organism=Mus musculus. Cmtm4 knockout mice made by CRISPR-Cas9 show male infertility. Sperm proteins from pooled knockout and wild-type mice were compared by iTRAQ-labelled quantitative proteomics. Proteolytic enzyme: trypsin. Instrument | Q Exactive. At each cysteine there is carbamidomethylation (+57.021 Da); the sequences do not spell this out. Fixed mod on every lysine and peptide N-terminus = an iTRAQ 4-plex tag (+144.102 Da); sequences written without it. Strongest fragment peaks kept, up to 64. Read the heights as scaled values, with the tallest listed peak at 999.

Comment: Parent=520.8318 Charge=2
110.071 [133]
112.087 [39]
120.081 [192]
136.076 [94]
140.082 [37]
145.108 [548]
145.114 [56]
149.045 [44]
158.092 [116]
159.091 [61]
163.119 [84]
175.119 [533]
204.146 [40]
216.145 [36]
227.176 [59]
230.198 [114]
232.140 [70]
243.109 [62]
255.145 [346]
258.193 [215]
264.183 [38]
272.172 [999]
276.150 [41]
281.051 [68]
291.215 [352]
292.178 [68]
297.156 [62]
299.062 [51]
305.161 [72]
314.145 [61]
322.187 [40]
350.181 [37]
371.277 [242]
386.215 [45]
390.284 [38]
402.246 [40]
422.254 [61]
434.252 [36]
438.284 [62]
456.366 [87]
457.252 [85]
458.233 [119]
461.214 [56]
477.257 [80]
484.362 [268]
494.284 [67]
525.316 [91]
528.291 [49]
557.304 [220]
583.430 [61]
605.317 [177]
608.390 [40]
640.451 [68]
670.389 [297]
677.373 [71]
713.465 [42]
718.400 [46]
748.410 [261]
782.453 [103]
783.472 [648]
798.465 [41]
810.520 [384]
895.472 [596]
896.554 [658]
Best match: ILLVGEPR 99%
Mods: only the fixed ones | Chemical formula: C45[13C]3H85N12[15N]O12 | Calculated mass: 1039.6512 Da | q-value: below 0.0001 | Precursor neutral mass: 1039.649 Da
Identified fragments:
110.071 [133] unassigned
112.087 [39] R-17 immonium
120.081 [192] unassigned
136.076 [94] unassigned
140.082 [37] unassigned
145.108 [548] intact tag
145.114 [56] unassigned
149.045 [44] unassigned
158.092 [116] y1-17
159.091 [61] unassigned
163.119 [84] unassigned
175.119 [533] y1
204.146 [40] unassigned
216.145 [36] unassigned
227.176 [59] int. LL
230.198 [114] a1
232.140 [70] unassigned
243.109 [62] unassigned
255.145 [346] y2-17
258.193 [215] b1
264.183 [38] unassigned
272.172 [999] y2
276.150 [41] unassigned
281.051 [68] unassigned
291.215 [352] unassigned
292.178 [68] unassigned
297.156 [62] unassigned
299.062 [51] unassigned
305.161 [72] unassigned
314.145 [61] unassigned
322.187 [40] unassigned
350.181 [37] unassigned
371.277 [242] b2
386.215 [45] unassigned
390.284 [38] unassigned
402.246 [40] unassigned
422.254 [61] unassigned
434.252 [36] unassigned
438.284 [62] unassigned
456.366 [87] a3
457.252 [85] unassigned
458.233 [119] y4
461.214 [56] unassigned
477.257 [80] unassigned
484.362 [268] b3
494.284 [67] unassigned
525.316 [91] unassigned
528.291 [49] unassigned
557.304 [220] y5
583.430 [61] b4
605.317 [177] unassigned
608.390 [40] unassigned
640.451 [68] b5
670.389 [297] y6
677.373 [71] unassigned
713.465 [42] unassigned
718.400 [46] unassigned
748.410 [261] unassigned
782.453 [103] unassigned
783.472 [648] y7
798.465 [41] unassigned
810.520 [384] unassigned
895.472 [596] unassigned
896.554 [658] unassigned